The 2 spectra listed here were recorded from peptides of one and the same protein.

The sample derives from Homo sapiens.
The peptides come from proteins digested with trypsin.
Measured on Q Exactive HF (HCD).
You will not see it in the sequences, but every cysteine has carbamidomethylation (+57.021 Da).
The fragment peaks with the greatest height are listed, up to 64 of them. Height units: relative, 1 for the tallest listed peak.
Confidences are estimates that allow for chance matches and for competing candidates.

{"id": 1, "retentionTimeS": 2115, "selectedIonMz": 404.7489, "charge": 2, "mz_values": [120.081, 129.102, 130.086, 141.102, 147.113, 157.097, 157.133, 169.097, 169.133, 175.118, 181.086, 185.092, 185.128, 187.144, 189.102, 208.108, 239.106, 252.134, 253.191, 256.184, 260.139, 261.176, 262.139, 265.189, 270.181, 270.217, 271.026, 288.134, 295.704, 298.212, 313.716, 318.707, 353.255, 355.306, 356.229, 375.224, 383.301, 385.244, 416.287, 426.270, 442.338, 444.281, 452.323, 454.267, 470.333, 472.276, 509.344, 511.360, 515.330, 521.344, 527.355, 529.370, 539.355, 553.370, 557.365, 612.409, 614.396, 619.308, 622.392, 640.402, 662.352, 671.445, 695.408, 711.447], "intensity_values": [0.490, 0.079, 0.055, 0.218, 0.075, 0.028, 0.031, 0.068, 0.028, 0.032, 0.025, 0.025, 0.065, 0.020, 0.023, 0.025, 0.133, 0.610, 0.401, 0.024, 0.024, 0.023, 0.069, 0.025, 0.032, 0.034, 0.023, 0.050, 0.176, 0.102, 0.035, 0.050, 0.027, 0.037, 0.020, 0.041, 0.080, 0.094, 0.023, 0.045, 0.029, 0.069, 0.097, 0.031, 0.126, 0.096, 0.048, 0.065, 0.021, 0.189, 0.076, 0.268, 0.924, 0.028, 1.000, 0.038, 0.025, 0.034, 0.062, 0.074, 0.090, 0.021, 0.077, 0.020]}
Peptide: PPGSLLPK [90%]
Matched peaks: 557.365 y_5 | 539.355 y_5-H2O | 252.134 b_3 | 470.333 y_4 | 452.323 y_4-H2O | 129.102 y_1-H2O | 147.113 y_1 | 130.086 y_1-NH3 | 270.181 y_5-H2O²⁺

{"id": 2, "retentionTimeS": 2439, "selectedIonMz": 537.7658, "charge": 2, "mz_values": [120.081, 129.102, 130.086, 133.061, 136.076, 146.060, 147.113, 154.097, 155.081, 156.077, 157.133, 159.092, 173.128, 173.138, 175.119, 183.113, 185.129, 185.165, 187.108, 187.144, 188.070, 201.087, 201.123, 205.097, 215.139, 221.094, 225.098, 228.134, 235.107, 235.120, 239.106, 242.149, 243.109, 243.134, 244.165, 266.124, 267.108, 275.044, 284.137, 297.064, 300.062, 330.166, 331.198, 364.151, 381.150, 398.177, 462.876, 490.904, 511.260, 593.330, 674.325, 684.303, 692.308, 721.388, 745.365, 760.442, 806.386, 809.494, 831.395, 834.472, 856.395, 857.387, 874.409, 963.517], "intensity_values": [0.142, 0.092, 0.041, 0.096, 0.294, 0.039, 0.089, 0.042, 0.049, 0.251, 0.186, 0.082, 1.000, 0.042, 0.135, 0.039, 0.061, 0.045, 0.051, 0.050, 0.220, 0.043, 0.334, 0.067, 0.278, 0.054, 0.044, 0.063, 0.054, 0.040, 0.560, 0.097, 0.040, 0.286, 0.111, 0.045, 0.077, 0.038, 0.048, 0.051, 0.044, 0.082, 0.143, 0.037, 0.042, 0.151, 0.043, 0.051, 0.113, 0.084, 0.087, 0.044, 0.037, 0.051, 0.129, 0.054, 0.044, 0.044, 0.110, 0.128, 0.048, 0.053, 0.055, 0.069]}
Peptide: SLEAYLNQH [99%]
Matched peaks: 173.128 a_2 | 201.123 b_2 | 136.076 imm(Y) | 156.077 y_1 | 398.177 y_3 | 745.365 y_6 | 511.260 y_4 | 674.325 y_5 | 330.166 b_3 | 267.108 y_2-NH3 | 874.409 y_7 | 857.387 y_7-NH3 | 856.395 y_7-H2O | 284.137 y_2 | 266.124 y_2-H2O | 381.150 y_3-NH3 | 183.113 b_2-H2O | 364.151 int EAY

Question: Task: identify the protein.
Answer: Acyl-CoA dehydrogenase family member 11 (ACAD11, Q709F0).

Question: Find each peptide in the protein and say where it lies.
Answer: SLEAYLNQH (24-32), PPGSLLPK (73-80).

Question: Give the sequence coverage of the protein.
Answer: 2% of the sequence (17 out of 780 residues).